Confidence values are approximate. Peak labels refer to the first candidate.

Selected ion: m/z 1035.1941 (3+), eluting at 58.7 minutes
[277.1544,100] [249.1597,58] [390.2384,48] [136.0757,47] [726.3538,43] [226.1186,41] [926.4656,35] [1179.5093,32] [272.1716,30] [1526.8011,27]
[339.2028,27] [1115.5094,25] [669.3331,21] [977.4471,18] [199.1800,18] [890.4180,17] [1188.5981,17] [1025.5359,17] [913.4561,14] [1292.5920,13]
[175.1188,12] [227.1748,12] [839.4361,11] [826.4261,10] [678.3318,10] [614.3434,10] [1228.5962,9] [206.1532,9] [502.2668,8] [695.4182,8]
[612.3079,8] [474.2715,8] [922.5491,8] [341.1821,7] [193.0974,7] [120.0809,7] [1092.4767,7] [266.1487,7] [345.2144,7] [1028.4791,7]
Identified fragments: 175.12 -> y1, 272.17 -> y2, 612.31 -> y5, 669.33 -> y6, 726.35 -> y7, 839.44 -> y8, 926.47 -> y9, 1025.54 -> y10, 1188.60 -> y11, 1526.80 -> y14, 341.18 -> b4-H2O, 339.20 -> int(PQL), 502.27 -> int(PQLY), 136.08 -> immonium Y
ID: VSATITNTGNVAGYEVPQLYVSLGGPNEPR - high
PTMs: none
Precursor error: -0.6 ppm
Matched intensity: 38%
Measured neutral mass: 3102.560 Da

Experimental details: Sample conditions: material: conidial surface peptides (trypsin shaving); medium: potato dextrose agar. The peptides come from proteins digested with trypsin. For these measurements the instrument was Q Exactive HF.